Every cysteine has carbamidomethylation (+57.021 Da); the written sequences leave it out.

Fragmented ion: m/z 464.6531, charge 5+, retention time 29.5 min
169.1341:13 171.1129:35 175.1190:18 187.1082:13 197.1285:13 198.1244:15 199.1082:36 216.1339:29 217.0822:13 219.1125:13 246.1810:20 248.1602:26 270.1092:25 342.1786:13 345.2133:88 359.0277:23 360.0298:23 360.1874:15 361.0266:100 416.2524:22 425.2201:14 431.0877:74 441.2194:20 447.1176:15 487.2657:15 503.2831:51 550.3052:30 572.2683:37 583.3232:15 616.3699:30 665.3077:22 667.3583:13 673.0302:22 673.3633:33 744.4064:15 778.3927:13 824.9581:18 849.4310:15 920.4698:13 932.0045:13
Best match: SSKGPDVAYRVTKDAQLSAPTK 0.90
Formula: C100H167N29O34
Matched intensity: 42%
Cleavages seen: 10 of 21
Protein match: Collagen alpha-1(V) chain (COL5A1, P20908)
Protein positions: 67-88
Protein's organism: Homo sapiens
Observed mass: 2318.229 Da
Order not fixed by the main ion series: S1-K3, A8-Q16, T21-K22
Annotated peaks:
| m/z | ion |
|---|---|
| 248.1602 | y2 |
| 345.2133 | y3 |
| 416.2524 | y4 |
| 503.2831 | y5 |
| 616.3699 | y6 |
| 824.9581 | y15 2+ |
| 550.3052 | y15 3+ |
| 583.3232 | y16 3+ |
| 932.0045 | y17 2+ |
| 673.0302 | y19 3+ |
| 360.1874 | b4 |
| 572.2683 | b6 |
| 342.1786 | b4-H2O |
| 270.1092 | int. GPD |
| 673.3633 | y19 3+ isotope |

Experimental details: The sample was sourced from Homo sapiens. The sample: strain: primary adipose-derived stem cells; medium: StemPro E8 serum- and albumin-free medium; time: 24 h preconditioning; method: nanoUPLC C18 reversed phase, Q Exactive Plus, positive mode, label-free. Digestion protease: trypsin. Fragmentation | HCD.